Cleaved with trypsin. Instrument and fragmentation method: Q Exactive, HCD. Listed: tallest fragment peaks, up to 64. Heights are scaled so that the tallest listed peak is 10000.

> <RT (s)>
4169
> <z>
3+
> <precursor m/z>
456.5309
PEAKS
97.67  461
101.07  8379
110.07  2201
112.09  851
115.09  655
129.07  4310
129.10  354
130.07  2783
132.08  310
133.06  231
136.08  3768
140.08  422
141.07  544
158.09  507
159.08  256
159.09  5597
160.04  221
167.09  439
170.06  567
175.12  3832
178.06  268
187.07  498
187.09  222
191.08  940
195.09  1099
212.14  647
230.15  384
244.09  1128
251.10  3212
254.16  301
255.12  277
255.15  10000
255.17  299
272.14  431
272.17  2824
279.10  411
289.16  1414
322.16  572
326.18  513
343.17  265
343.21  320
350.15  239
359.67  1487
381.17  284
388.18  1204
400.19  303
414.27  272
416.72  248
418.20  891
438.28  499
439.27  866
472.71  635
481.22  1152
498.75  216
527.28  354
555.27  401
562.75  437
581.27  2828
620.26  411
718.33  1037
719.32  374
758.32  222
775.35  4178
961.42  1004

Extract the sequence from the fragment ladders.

The precursor's neutral mass is 1366.571 Da, given m/z 456.5309 and charge 3+.

y ions read from the C-terminal end; the starting point is water plus a proton (19.018):
y1 175.12: +156.10 = R
y2 289.16: +114.04 = N
y3 418.20: +129.04 = E
y4 581.27: +163.07 = Y
y5 718.33: +137.06 = H
y6 775.35: +57.02 = G
y7 961.42: +186.07 = W
From: last y ion; to: whole peptide (MH+); difference: 406.16 = a gap of unknown composition

b series, reading in from the N-terminus, initial value a proton (1.007):
b(n) 129.07: +128.06 = a gap that may be Q, or A + G (this step gives no order)
b(n) 244.09: +115.02 = D

Given the precursor mass, the b ion at 244.09 and the y ion at 961.42 break bonds that are 163.08 apart: Y

What the steps support is [128.06 Da]DYWGHYENR; they leave the rest open.

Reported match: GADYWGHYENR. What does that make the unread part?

Gap 128.06 -> GA (128.059)
Its calculated mass is 1366.569 Da, and the precursor gives 1366.571.

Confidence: 99%
Ions assigned:
y1 175.12
y2 289.16
y3 418.20
y4 581.27
y5 718.33
y5++ 359.67
y6 775.35
y6++ 388.18
y7 961.42
y7++ 481.22
y8++ 562.75
y9++ 620.26
b2 129.07
b3 244.09
y1-NH3 158.09
y2-NH3 272.14
y3-H2O 400.19
y6-NH3 758.32
y7-NH3++ 472.71
a2 101.07
int(AD-CO) 159.08
int(GH-CO) 167.09
int(AD) 187.07
int(GH) 195.09
int(DY-CO) 251.10
int(DY) 279.10
int(WGH) 381.17
imm. H 110.07
imm. R-NH3 112.09
imm. Y 136.08
imm. W 159.09